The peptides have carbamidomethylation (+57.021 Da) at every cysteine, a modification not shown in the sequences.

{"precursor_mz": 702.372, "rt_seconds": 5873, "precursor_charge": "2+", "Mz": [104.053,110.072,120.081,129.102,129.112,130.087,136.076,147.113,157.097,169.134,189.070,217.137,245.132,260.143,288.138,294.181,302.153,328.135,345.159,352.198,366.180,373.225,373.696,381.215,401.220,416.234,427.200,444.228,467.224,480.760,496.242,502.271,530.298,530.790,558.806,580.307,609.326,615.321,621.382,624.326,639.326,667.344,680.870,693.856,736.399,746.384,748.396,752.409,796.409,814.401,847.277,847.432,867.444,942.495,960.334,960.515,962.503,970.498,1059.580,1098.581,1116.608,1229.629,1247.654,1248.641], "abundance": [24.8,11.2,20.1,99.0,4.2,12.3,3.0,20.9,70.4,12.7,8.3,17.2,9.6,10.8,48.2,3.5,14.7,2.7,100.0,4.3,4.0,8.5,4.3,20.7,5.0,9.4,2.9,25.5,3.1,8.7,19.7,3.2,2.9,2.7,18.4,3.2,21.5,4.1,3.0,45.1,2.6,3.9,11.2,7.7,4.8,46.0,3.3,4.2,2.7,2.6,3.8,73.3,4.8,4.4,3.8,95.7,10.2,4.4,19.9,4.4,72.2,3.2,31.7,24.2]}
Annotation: b3 = 345.159, a1 = 129.102, y8 = 960.515, y7 = 847.432, y10 = 1116.608, b1 = 157.097, b2 = 288.138, y6 = 746.384, y11²⁺ = 624.326, y11 = 1247.654, b4 = 444.228, M immonium = 104.053, y5 = 609.326, y1 = 147.113, y3 = 381.215, F immonium = 120.081, y9 = 1059.580, y4 = 496.242, y10²⁺ = 558.806, y1-NH3 = 130.087, H immonium = 110.072, a2 = 260.143, a4 = 416.234, y8²⁺ = 480.760, internal MG = 189.070, parent-NH3²⁺ = 693.856, internal MGVL = 401.220, internal LTH = 352.198, y6²⁺ = 373.696, y11-H2O²⁺ = 615.321, internal HLD = 366.180, y2 = 294.181, y11-H2O = 1229.629, internal THLD = 467.224, y9²⁺ = 530.298
Candidate peptides:
1. (+43.01)-IMGVLTHLDSFK, 99%
Modified residues: carbamylation on the N-terminus
Monoisotopic mass: 1402.7279 Da
Organism: Homo sapiens
Precursor neutral mass: 1402.729 Da
Order not shown by the fragments: none

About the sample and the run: The sample under study is from Homo sapiens. Sample details: strain: U2OS; treatment: hydroxyurea; time: 24 h; extract: His10-SUMO-2 conjugate purification (denaturing). Proteolysis: trypsin. Precursors were fragmented using HCD.